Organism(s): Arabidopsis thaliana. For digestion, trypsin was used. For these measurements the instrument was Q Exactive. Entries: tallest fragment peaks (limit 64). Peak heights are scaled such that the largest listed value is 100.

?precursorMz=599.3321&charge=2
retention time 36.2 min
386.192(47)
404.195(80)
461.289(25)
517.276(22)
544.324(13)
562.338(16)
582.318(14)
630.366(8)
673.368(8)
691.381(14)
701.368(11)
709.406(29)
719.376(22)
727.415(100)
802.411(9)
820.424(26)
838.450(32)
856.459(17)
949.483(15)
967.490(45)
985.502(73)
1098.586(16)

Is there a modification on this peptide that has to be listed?
No, none.

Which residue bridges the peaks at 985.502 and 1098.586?
The distance between the peaks is 113.084, which fits the residue mass of leucine or isoleucine (L/I), 113.084.

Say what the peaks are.
404.195 y3; 461.289 internal PLIH; 517.276 y4; 562.338 internal PLIHT; 630.366 y5; 709.406 y6-H2O; 727.415 y6; 838.450 y7-H2O; 856.459 y7; 967.490 y8-H2O; 985.502 y8; 1098.586 y9

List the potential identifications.
VIEEPLIHTF
Posterior probability: 0.99
Other contenders: -

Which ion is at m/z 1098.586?
The signal at m/z 1098.586 corresponds to y9, namely the last 9 residues (IEEPLIHTF), charge 1+.

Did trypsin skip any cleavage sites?
There are none.

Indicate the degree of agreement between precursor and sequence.
The theoretical m/z is 599.3293, which gives an error of +4.6 ppm.

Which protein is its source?
Allene oxide synthase, chloroplastic (CYP74A, Q96242), residues 262 to 271 (not unique: other genes encoding it, 3).